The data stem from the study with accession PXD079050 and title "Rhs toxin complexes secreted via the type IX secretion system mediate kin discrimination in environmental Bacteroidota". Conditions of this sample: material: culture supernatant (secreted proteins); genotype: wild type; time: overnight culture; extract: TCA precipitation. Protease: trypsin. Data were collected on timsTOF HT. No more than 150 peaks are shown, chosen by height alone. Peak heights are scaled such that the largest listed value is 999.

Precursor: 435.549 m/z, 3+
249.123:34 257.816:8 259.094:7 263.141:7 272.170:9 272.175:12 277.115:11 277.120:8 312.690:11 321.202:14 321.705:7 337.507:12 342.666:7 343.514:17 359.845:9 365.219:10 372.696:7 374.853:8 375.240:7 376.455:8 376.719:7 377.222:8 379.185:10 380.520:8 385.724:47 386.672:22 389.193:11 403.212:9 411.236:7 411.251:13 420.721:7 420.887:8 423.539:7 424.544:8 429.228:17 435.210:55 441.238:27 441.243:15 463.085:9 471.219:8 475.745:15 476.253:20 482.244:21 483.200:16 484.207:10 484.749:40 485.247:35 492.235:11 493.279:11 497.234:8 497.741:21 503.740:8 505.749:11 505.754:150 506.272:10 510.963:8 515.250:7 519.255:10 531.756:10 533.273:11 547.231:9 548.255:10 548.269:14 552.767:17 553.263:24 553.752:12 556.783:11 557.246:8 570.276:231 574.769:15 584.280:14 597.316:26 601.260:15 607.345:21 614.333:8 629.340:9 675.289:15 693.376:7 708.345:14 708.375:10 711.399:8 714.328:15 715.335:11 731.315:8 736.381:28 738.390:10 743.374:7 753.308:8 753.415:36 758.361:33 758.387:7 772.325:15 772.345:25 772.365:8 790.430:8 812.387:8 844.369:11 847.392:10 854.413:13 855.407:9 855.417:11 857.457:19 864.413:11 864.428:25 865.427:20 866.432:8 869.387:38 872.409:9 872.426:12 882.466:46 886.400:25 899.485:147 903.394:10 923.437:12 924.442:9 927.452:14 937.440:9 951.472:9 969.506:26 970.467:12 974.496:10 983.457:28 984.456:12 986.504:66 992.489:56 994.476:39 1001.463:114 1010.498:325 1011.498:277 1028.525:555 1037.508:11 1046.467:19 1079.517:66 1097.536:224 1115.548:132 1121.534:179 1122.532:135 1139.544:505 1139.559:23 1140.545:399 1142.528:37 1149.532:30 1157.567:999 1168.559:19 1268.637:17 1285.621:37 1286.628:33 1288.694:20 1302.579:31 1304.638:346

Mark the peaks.
y2 +PR = 272.175 | y5++ +GRR = 321.202 | y6++ +E = 385.724 | y7 +E = 899.485 | y8 +E = 1028.525 | y8+++ = 343.514 | y9 +E = 1157.567 | b2 +FE = 277.115 | y3-NH3 = 411.251 | y5-NH3++ = 312.690 | y6-NH3 = 753.415 | y6-H2O++ = 376.719 | y7-NH3 = 882.466 | y7-H2O++ = 441.238 | y9-H2O = 1139.559 | y9-H2O++ = 570.276 | b9-NH3++ = 557.246 | a2 = 249.123 | parent = 1304.638 | int EE = 259.094 | y5++ M+1 = 321.705

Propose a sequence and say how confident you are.
FEEEEGRRPR (prob. 99%)